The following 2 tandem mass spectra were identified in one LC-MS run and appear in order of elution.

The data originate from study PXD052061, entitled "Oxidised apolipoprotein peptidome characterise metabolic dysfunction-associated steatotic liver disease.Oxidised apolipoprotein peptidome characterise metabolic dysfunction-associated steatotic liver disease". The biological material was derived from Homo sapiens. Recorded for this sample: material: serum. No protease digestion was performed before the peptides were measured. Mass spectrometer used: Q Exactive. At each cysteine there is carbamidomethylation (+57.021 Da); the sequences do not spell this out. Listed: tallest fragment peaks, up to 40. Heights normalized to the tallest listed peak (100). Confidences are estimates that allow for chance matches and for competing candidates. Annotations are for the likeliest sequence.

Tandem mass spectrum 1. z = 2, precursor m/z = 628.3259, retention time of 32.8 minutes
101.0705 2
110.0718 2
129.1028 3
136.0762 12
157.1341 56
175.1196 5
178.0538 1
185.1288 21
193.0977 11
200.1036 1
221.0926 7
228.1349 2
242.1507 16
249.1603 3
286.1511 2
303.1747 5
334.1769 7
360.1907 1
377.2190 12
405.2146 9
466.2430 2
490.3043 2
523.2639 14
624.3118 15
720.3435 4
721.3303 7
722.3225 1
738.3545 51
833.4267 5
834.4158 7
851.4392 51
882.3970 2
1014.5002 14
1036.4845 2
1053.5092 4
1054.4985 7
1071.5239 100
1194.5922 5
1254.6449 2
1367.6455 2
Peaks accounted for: imm Q = 101.07 | imm Y = 136.08 | a2 = 157.13 | y1 = 175.12 | b2 = 185.13 | internal GY-CO = 193.10 | internal GY = 221.09 | internal LN = 228.13 | b3 = 242.15 | y2-NH3 = 286.15 | y2 = 303.17 | internal IGY = 334.18 | a4 = 377.22 | b4 = 405.21 | y3 = 466.24 | y4 = 523.26 | y5 = 624.31 | y6-H2O = 720.34 | y6-NH3 = 721.33 | y6 = 738.35 | y7-H2O = 833.43 | y7-NH3 = 834.42 | y7 = 851.44 | y8 = 1014.50 | y9-H2O = 1053.51 | y9-NH3 = 1054.50 | y9 = 1071.52
Match: AIGYLNTGYQR 0.99
Theoretical neutral mass: 1254.6357 Da
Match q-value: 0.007

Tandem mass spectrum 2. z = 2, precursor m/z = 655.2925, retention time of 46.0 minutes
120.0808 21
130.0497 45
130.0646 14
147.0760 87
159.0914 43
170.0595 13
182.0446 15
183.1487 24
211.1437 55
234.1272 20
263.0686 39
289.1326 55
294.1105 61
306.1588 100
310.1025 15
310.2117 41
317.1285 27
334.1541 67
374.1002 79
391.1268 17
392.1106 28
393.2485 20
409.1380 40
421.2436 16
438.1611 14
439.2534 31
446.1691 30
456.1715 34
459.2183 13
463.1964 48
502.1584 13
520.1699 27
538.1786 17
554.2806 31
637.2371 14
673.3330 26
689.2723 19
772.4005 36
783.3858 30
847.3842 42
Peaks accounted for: imm F = 120.08 | y1-NH3 = 130.05 | y1 = 147.08 | imm W = 159.09 | internal PL-CO = 183.15 | internal PL = 211.14 | internal DM[Oxidation] = 263.07 | y2 = 294.11 | a2 = 306.16 | internal PLV = 310.21 | b2 = 334.15 | y3-H2O = 391.13 | y3-NH3 = 392.11 | y3 = 409.14 | internal EPLV = 439.25 | b3 = 463.20 | y4-H2O = 520.17 | y4 = 538.18 | internal PLVED = 554.28 | b5 = 673.33 | b6 = 772.40 | y7-CH4SO = 783.39 | y7 = 847.38
Match: WFEPLVEDM[Oxidation]Q 0.99
Theoretical neutral mass: 1308.5696 Da
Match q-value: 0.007